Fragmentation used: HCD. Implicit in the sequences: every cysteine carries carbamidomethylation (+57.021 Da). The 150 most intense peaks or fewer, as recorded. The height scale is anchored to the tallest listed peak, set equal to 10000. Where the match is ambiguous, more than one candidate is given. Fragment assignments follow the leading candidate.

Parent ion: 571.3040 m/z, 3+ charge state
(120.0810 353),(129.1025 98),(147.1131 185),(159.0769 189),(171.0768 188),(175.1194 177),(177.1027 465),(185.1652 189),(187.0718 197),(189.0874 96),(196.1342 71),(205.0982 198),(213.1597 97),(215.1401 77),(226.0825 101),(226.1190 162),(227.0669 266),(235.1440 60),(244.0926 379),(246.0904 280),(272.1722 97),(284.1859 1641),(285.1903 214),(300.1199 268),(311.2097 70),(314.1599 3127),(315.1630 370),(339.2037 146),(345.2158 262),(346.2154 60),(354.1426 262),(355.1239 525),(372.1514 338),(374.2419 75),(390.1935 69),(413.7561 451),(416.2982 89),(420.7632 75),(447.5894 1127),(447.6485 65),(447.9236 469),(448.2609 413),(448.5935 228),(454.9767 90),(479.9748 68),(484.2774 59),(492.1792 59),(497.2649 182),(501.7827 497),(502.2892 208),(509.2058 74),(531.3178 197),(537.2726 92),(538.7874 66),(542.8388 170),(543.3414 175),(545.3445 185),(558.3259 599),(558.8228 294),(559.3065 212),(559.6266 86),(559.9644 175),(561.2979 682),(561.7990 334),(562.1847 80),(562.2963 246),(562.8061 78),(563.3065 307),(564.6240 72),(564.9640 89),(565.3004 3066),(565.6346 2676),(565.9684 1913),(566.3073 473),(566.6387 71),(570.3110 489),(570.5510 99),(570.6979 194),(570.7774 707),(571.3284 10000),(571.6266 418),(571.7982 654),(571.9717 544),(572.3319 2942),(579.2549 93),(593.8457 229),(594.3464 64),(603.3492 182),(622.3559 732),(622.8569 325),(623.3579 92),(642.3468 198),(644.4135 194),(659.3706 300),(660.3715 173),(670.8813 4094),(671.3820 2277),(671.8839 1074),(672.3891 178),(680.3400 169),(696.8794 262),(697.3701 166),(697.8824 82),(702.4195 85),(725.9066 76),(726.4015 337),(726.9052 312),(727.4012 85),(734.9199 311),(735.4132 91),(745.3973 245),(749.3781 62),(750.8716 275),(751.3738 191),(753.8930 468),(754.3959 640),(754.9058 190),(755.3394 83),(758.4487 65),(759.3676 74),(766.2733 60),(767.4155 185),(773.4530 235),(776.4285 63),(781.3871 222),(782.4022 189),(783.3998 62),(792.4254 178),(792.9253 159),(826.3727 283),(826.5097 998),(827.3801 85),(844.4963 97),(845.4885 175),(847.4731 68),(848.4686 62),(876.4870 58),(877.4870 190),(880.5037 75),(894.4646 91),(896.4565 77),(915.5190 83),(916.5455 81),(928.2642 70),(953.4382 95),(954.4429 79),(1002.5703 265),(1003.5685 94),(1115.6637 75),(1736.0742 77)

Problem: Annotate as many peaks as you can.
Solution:
- y3, 416.30
- y4, 545.34
- y5, 644.41
- y6, 773.45
- y7, 844.50
- y8, 915.52
- y9, 1002.57
- y9(2+), 501.78
- y10, 1115.66
- y10(2+), 558.33
- y11(2+), 593.85
- y12(2+), 622.36
- y13(2+), 670.88
- y13(3+), 447.59
- y14(2+), 734.92
- y15(2+), 792.43
- b2, 244.09
- b3, 372.15
- y14-H2O(2+), 725.91
- y14-NH3(2+), 726.40
- b2-H2O, 226.08
- b2-NH3, 227.07
- b3-H2O, 354.14
- b3-NH3, 355.12
- b5-NH3, 509.21
- b6-H2O, 579.25
- b15-NH3(2+), 782.40
- p-H2O(3+), 565.30
- int(SA), 159.08
- int(QP), 226.12
- int(PGAL), 339.20
- y13(3+) isotope, 447.92
- y13(3+) 2nd isotope, 448.26
- y13(3+) 3rd isotope, 448.59
- y9(2+) isotope, 502.29
- y10(2+) isotope, 558.82
- p-H2O(3+) isotope, 565.63
- p-H2O(3+) 2nd isotope, 565.97
- p-H2O(3+) 3rd isotope, 566.31
- y11(2+) isotope, 594.35
- y12(2+) isotope, 622.86
- y12(2+) 2nd isotope, 623.36
- y13(2+) isotope, 671.38
- y13(2+) 2nd isotope, 671.88
- y13(2+) 3rd isotope, 672.39
- y14-NH3(2+) isotope, 726.91
- y14-NH3(2+) 2nd isotope, 727.40
- y15(2+) isotope, 792.93
- y9 isotope, 1003.57

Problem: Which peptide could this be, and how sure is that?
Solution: QDQPGALSAAEVEKRL [99%]